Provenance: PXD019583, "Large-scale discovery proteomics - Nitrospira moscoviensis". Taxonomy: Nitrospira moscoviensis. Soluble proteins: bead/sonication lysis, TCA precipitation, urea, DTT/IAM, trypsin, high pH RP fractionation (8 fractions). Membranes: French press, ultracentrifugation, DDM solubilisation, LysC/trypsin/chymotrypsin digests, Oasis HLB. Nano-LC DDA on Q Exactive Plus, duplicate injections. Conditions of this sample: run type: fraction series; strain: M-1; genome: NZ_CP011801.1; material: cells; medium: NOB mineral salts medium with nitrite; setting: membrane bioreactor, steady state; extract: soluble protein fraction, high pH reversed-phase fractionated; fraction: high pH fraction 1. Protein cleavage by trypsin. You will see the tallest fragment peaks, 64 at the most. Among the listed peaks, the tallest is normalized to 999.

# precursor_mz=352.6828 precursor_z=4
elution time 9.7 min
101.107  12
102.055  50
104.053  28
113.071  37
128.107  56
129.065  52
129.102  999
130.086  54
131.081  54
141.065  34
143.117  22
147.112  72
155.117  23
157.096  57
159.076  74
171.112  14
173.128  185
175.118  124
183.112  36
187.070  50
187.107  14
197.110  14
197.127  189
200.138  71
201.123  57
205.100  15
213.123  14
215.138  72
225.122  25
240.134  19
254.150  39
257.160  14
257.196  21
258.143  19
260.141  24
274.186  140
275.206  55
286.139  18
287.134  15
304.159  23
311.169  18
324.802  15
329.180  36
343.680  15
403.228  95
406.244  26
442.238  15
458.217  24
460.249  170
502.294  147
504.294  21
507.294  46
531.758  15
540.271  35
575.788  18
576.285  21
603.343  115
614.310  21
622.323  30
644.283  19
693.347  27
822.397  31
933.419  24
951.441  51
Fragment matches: 147.112 y1+, 275.206 y2+, 406.244 y3+, 507.294 y4+, 254.150 y4++, 622.323 y5+, 822.397 y7+, 951.441 y8+, 540.271 y9++, 575.788 y10++, 159.076 b2+, 258.143 b3+, 329.180 b4+, 129.102 y1-H2O+, 130.086 y1-NH3+, 257.196 y2-H2O+, 531.758 y9-NH3++, 141.065 b2-H2O+, 240.134 b3-H2O+, 311.169 b4-H2O+, 131.081 a2+, 101.107 Imm-K, 102.055 Imm-E, 104.053 Imm-M, 576.285 y10++ iso1
Rank 1: TGVAKEEADTMKK
Posterior probability: 0.99
Other possibilities: none
Modifications: none
Molecular formula: C58H102N16O22S
Calculated mass: 1406.7075 Da
Intensity explained: 47%
Taxon: Nitrospira moscoviensis
Stretches of unproven order: T1-G2, E7-A8